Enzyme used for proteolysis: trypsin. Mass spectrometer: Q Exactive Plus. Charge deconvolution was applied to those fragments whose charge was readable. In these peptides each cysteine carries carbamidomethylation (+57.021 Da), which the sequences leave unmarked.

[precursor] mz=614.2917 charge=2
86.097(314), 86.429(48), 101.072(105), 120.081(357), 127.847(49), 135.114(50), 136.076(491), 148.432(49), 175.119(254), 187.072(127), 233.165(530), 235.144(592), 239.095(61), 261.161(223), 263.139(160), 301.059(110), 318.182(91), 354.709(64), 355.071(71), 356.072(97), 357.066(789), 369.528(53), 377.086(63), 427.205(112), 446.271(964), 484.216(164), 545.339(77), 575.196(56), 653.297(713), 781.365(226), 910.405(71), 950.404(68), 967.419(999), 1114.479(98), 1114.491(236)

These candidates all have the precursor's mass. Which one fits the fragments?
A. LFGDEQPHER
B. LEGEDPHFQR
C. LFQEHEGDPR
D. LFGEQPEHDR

LFGEQPEHDR, choice D. The b and y ion matches total 7 for A, 2 for B, 5 for C and 10 for D.

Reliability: 99%
Fragment assignments: 175.119 (y1), 427.205 (y3), 653.297 (y5), 781.365 (y6), 910.405 (y7), 967.419 (y8), 484.216 (y8²⁺), 1114.491 (y9), 261.161 (b2), 318.182 (b3), 950.404 (y8-NH3), 233.165 (a2), 187.072 (int(GE)), 86.097 (imm(L/I)), 101.072 (imm(Q)), 120.081 (imm(F))